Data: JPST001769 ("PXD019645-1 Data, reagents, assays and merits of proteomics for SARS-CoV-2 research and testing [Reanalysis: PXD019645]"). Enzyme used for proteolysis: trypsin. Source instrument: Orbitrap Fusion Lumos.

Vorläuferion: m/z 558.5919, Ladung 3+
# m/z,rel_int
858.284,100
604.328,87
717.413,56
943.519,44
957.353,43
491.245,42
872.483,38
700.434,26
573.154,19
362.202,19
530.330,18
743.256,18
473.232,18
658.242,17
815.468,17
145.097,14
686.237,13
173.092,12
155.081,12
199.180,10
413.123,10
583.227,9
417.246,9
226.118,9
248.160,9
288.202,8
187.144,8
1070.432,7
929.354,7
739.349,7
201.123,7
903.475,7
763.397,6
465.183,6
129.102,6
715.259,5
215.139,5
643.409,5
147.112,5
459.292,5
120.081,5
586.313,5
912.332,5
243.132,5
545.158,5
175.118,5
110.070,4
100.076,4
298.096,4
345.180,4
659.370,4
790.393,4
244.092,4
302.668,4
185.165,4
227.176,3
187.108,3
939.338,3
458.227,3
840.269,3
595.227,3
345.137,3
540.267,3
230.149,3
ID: DC[+57.0215]HC[+57.0215]LGDVLIENTK, 0.99
PTMs: carbamidomethylation on C2 and carbamidomethylation on C4; Molecular formula: C68H112N20O25S2; Monoisotopic mass: 1672.7549 Da; Precursor error: -0.6 ppm; Explained intensity: 66%; Cleavages seen: 11 of 13; Precursor neutral mass: 1672.754 Da; Order not shown by the fragments: D1-H3
Annotated peaks: immonium H (110.070) | y1-H2O (129.102) | y1 (147.112) | y3-NH3++ (173.092) | int LI-CO (199.180) | int IE-CO (215.139) | int LI (227.176) | y2-H2O (230.149) | int IE (243.132) | int EN (244.092) | y2 (248.160) | int C[+57.0215]H (298.096) | y5++ (302.668) | int ENT (345.137) | y3-NH3 (345.180) | y3 (362.202) | b3 (413.123) | int IENT (458.227) | y4-H2O (473.232) | y4 (491.245) | a4 (545.158) | b4 (573.154) | y5-H2O (586.313) | y5 (604.328) | a5 (658.242) | b5 (686.237) | a6 (715.259) | y6 (717.413) | b6 (743.256) | b7-H2O (840.269) | b7 (858.284) | a8 (929.354) | b8-H2O (939.338) | b8 (957.353) | b9 (1070.432)